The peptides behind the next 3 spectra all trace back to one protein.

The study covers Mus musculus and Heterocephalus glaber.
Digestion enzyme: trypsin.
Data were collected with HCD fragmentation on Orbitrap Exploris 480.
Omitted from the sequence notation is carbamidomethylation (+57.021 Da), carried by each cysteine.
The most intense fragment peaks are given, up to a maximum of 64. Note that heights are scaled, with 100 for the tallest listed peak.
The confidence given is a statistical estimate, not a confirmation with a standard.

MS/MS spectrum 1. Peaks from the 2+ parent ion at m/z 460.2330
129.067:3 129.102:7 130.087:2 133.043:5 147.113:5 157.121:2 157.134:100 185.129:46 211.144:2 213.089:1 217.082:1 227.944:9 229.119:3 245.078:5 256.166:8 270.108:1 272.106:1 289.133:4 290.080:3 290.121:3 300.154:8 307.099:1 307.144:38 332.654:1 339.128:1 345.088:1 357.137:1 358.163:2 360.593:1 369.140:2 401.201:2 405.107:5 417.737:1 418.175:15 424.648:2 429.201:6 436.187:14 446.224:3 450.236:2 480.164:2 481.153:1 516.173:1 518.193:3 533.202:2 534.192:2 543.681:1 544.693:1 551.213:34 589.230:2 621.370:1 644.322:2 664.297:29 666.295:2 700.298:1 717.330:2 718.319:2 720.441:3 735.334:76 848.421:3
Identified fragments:
mz,ion
157.134,a2
735.334,y6
185.129,b2
307.144,y2
551.213,y4
664.297,y5
418.175,y3-H2O
436.187,y3
256.166,b3
300.154,internal ALD
129.102,y1-H2O
429.201,internal ALDE
245.078,internal DE
147.113,y1
405.107,internal DEC
133.043,immonium C(cam)
289.133,y2-H2O
518.193,internal LDEC
848.421,y7
229.119,internal LD
290.080,internal EC
290.121,y2-NH3
358.163,internal LDE
533.202,y4-H2O
130.087,y1-NH3
717.330,y6-H2O
534.192,y4-NH3
332.654,y5++
217.082,internal DE-CO
Potential peptides:
1. ALALDECK, 99%

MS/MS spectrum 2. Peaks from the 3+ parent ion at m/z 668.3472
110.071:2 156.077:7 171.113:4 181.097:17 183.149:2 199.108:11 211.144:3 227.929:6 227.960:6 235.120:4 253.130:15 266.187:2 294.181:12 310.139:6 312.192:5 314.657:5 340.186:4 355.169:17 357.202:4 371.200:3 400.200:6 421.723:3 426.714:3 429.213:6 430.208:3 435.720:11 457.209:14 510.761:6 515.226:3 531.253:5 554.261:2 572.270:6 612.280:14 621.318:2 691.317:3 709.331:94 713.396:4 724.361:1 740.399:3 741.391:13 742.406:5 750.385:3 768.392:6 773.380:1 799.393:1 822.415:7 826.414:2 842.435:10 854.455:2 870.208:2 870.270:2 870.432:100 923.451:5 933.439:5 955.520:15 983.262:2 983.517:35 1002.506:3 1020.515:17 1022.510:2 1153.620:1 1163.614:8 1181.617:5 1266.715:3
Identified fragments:
mz,ion
870.432,b8
709.331,y6
983.517,b9
181.097,internal TP-H2O
1020.515,y9
355.169,y6++
253.130,y2
955.520,a9
457.209,internal PPDF
612.280,y5
741.391,b7
294.181,internal TPL-H2O
199.108,internal TP
435.720,b8++
842.435,a8
1163.614,b11-H2O
822.415,y7
156.077,y1
310.139,internal PPD
510.761,y9++
400.200,y3
531.253,b5
314.657,b6++
312.192,internal TPL
1181.617,b11
171.113,internal TP-CO
340.186,internal PLE
235.120,y2-H2O
713.396,a7
430.208,b4
691.317,y6-H2O
371.200,b7++
211.144,internal PL
515.226,y4
426.714,b8-H2O++
1002.506,y9-H2O
110.071,immonium H
183.149,internal PL-CO
554.261,internal PPDFP
724.361,b7-NH3
1153.620,a11
Potential peptides:
1. ASRDTPLEIPTLPPDFPH, 99%

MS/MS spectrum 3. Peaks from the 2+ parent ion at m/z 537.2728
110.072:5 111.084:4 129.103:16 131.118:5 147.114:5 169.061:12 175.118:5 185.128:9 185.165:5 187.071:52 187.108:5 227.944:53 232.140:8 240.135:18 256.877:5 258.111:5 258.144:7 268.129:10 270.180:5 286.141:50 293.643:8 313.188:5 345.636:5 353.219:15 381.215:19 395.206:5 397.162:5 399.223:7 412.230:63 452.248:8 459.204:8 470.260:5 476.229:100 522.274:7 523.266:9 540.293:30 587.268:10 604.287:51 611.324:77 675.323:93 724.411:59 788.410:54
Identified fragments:
mz,ion
476.229,y4
675.323,y6
611.324,y6-CH4SO
412.230,y4-CH4SO
724.411,y7-CH4SO
788.410,y7
187.071,b2
604.287,y5
286.141,b3
381.215,b4-H2O
169.061,b2-H2O
268.129,b3-H2O
185.128,internal LA
452.248,b5-H2O
459.204,y4-NH3
232.140,y2
258.144,a3
399.223,b4
175.118,y1
270.180,internal GVL
470.260,b5
313.188,internal LAQ
Potential peptides:
1. EGVLAQPM(+15.99)GR, 99%

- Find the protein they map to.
  Dehydrogenase/reductase SDR family member 4 (HSD17B14, G5BAH2, Heterocephalus glaber).

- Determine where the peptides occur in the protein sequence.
  ALALDECK (167-174), EGVLAQPMGR (208-217), ASRDTPLEIPTLPPDFPH (257-274).

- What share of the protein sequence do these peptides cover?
  That is 36 of 274 residues, so 13%.